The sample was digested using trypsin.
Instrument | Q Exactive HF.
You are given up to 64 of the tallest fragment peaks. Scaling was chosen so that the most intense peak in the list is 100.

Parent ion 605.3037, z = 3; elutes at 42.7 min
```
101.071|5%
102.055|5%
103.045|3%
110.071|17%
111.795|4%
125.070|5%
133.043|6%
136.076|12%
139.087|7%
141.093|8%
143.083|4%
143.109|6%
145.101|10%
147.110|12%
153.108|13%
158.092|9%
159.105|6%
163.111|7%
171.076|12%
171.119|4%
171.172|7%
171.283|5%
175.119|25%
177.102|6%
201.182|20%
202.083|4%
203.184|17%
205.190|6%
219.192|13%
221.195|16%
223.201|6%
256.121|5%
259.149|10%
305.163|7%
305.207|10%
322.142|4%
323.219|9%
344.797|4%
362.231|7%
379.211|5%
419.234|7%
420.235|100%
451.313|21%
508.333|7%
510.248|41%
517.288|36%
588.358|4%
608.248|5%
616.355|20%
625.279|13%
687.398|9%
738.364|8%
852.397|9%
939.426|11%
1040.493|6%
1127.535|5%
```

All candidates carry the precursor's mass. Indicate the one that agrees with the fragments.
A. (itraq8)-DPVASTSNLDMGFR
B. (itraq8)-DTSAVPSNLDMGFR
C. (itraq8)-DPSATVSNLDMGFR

Select A ((itraq8)-DPVASTSNLDMGFR).

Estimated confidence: 99%
Fragment ions: y1-NH3 158.092, y1 175.119, internal SN 202.083, y2-NH3 305.163, y3 379.211, b1 420.235, y4 510.248, b2 517.288, a3 588.358, y5-NH3 608.248, b3 616.355, y5 625.279, b4 687.398, y6 738.364, y7 852.397, y8 939.426, y9 1040.493, y10 1127.535